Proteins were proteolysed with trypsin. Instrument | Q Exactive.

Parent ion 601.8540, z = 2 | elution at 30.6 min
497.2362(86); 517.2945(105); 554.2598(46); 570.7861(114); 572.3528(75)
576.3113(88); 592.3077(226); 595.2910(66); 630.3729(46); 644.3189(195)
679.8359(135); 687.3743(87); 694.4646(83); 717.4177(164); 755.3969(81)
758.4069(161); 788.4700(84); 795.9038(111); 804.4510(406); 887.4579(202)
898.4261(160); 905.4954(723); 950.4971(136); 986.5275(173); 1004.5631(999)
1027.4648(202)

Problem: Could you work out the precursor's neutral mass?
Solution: 1201.693 Da, where the mass equals 2 times (m/z − 1.00728).

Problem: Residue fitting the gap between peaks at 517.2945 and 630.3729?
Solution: The difference is 113.0784, which corresponds to leucine or isoleucine (L/I), residue mass 113.0841.

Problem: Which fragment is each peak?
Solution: 517.2945 = y4+, 630.3729 = y5+ +L, 717.4177 = y6+ +S, 804.4510 = y7+ +S, 905.4954 = y8+ +T, 1004.5631 = y9+ +V

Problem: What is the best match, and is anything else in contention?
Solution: {"VVVTSSLLQEK": 0.99}